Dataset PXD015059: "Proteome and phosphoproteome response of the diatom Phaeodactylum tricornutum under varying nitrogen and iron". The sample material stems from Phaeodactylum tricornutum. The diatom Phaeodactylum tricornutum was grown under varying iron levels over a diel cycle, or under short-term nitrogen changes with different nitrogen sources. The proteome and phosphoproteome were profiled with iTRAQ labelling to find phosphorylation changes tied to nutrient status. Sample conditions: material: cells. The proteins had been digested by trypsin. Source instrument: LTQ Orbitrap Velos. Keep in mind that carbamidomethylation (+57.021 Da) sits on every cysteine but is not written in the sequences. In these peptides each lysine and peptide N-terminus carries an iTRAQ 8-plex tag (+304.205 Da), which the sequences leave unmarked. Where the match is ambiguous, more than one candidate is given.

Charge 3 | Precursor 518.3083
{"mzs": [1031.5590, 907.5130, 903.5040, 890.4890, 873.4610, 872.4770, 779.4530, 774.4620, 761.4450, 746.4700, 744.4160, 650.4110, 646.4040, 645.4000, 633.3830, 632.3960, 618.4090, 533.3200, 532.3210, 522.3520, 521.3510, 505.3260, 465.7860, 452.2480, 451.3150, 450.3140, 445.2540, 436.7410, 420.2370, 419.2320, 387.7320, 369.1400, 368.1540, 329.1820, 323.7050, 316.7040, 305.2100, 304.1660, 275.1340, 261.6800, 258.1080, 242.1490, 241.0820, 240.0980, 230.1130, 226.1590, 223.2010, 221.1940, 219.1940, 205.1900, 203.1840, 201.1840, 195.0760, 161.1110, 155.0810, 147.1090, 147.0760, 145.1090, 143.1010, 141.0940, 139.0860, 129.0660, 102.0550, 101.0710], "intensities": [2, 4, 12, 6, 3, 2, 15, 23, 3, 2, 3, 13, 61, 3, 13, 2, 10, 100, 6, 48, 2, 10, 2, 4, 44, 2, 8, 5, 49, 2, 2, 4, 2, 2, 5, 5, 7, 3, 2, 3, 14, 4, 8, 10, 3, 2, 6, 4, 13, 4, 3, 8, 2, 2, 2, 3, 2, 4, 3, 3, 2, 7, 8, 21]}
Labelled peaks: y1 = 451.3150; y1(2+) = 226.1590; y2 = 522.3520; y2(2+) = 261.6800; y3 = 650.4110; y4 = 779.4530; y5 = 907.5130; b1 = 420.2370; b2 = 533.3200; b3 = 646.4040; b4 = 774.4620; b5 = 903.5040; b6 = 1031.5590; y3-H2O = 632.3960; y3-NH3 = 633.3830; y4-H2O = 761.4450; y5-NH3 = 890.4890; y5-H2O(2+) = 445.2540; a2 = 505.3260; a3 = 618.4090; a4 = 746.4700; int QE-CO = 230.1130; int QE-H2O = 240.0980; int IQ = 242.1490; int QE = 258.1080; Q immonium = 101.0710; E immonium = 102.0550; intact tag = 305.2100
Rank 1: DLIQEQAK (99%)
Modifications: only the fixed ones; Calculated monoisotopic mass: 1551.9082 Da; Intensity explained: 79%; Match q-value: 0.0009; Source protein: UDP-glucose 6-dehydrogenase (PTTT1_LOCUS43523, A0A8J9SGH1); Location: 326-333; Taxon: Phaeodactylum tricornutum; Measured neutral mass: 1551.903 Da